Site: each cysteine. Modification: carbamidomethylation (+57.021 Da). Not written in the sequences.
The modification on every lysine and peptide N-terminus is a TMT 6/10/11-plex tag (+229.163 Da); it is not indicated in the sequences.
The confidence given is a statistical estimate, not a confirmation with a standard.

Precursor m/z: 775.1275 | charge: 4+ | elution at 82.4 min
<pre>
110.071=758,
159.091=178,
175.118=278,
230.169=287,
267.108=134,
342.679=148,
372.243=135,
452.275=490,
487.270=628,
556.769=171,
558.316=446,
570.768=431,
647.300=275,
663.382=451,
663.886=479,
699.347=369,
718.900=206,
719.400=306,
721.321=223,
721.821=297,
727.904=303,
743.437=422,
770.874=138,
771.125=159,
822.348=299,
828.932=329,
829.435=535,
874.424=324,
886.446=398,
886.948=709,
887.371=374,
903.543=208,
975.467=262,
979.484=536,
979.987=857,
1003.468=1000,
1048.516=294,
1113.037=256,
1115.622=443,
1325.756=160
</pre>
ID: AADCQVEHWDSDEPIPDKELER
Estimated confidence: confident, 99%
Alternatives: none close
Molecular formula: C127[13C]8H207N33[15N]2O46S
Monoisotopic mass: 3096.4864 Da
Backbone bonds with an ion: 13 of 21
Protein: Glyoxylate and hydroxypyruvate reductase (GRHPR, A0ABI7WQ12)
Residues the ladder does not order: A1-A2, Q5-V6, S11-D12, P14-I15, P16-D17, K18-E21
Ion assignments:
imm(H) 110.071
imm(W) 159.091
y1 175.118
cleaved tag 230.169
internal EH 267.108
b2 372.243
y5 2+ 452.275
b3 487.270
y7 2+ 558.316
b8 2+ 570.768
b4 647.300
y9 2+ 663.382
y9 2+ M+1 663.886
y10-H2O 2+ 718.900
y10-H2O 2+ M+1 719.400
b10 2+ 721.321
b10 2+ M+1 721.821
y10 2+ 727.904
precursor-NH3 4+ 770.874
precursor-NH3 4+ M+1 771.125
b12 2+ 822.348
y12 2+ 828.932
y12 2+ M+1 829.435
b6 874.424
y13 2+ 886.446
y13 2+ M+1 886.948
y5 903.543
a7 975.467
y14 2+ 979.484
y14 2+ M+1 979.987
b7 1003.468
y7 1115.622
y9 1325.756

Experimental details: Source organism: Felis catus. The sample: material: kidney cortex. Peptides were produced with trypsin as the protease. The instrument used was Orbitrap Fusion Lumos.